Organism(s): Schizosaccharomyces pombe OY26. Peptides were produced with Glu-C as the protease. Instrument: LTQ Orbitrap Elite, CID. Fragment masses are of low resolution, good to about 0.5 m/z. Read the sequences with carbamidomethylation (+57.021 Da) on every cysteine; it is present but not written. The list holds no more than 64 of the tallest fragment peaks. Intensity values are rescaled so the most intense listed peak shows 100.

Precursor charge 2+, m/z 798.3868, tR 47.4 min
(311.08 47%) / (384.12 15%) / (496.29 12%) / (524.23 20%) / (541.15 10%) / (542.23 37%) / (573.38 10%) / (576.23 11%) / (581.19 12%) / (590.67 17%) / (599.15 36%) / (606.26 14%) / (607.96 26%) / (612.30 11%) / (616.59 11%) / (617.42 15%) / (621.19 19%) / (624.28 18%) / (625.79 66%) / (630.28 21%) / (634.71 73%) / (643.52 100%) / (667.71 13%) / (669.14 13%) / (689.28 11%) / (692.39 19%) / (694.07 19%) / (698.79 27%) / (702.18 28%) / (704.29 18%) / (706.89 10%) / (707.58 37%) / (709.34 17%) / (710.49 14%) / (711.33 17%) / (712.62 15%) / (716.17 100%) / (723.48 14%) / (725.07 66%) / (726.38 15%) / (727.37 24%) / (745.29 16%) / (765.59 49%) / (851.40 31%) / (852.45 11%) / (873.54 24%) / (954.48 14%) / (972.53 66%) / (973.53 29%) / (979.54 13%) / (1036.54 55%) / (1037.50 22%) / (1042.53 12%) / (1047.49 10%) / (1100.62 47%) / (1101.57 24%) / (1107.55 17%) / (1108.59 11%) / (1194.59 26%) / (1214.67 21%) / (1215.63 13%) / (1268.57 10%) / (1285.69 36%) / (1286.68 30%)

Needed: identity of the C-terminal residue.
Glutamate (E).

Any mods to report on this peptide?
No, none.

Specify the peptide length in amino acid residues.
16 residues long.

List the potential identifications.
TAAGTSAGQKVQNAYE, 99%

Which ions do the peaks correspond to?
311.08 [y2], 384.12 [b5-H2O], 496.29 [y4], 542.23 [b7-H2O], 606.26 [y5-H2O], 607.96 [b13 2+], 617.42 [b8], 624.28 [y5], 643.52 [b14 2+], 712.62 [y14 2+], 723.48 [y6], 725.07 [b15 2+], 727.37 [b9-H2O], 745.29 [b9], 851.40 [y7], 852.45 [y7 isotope], 873.54 [b10], 954.48 [b11-H2O], 972.53 [b11], 973.53 [b11 isotope], 979.54 [y8], 1036.54 [y9], 1037.50 [y9 isotope], 1100.62 [b12], 1101.57 [b12 isotope], 1107.55 [y10], 1108.59 [y10 isotope], 1194.59 [y11], 1214.67 [b13], 1215.63 [b13 isotope], 1268.57 [b14-NH3], 1285.69 [b14], 1286.68 [b14 isotope]

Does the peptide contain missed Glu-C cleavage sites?
None.

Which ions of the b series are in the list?
b8, b9, b10, b11, b12, b13, b14 and b15.

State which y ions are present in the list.
y2, y4, y5, y6, y7, y8, y9, y10, y11 and y14.